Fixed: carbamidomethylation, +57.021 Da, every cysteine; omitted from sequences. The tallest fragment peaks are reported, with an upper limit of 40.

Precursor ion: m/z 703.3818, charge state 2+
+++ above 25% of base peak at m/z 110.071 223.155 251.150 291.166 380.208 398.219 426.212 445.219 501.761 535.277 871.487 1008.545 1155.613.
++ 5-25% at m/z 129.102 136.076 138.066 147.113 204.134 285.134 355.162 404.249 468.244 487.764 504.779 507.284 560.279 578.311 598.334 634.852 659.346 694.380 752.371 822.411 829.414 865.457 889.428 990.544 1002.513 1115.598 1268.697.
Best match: HLFHPEQLISGK 99%
Mods: none
Molecular formula: C65H100N18O17
Calculated mass: 1404.7514 Da
Precursor error: -1.7 ppm
Bond coverage: 9 of 11
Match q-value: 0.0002
Source protein: Tubulin alpha chain (P10873)
Position in protein: 85-96
Precursor neutral mass: 1404.749 Da
Residues the ladder does not order: P5-Q7
What each peak is:
110.071,imm. H
129.102,y1-H2O
147.113,y1
204.134,y2
223.155,a2
251.150,b2
285.134,internal-FH
291.166,y3
355.162,internal-PEQ
380.208,b3-H2O
398.219,b3
404.249,y4
445.219,b7^2
468.244,internal-PEQL
501.761,b8^2
504.779,y9^2
507.284,a4
535.277,b4
578.311,y10^2
634.852,y11^2
694.380,parent-H2O^2
871.487,y8
889.428,b7
990.544,y9-H2O
1002.513,b8
1008.545,y9
1115.598,b9
1155.613,y10
1268.697,y11

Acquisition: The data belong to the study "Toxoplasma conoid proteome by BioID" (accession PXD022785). The sample material stems from Toxoplasma gondii RH. Recorded for this sample: strain: RH Δku80 TATi; material: tachyzoites; treatment: biotin; dose: 150 µM; time: 24 h; medium: ED1 medium in human foreskin fibroblasts; extract: streptavidin pulldown. Digested with trypsin. Mass spectrometer: Q Exactive.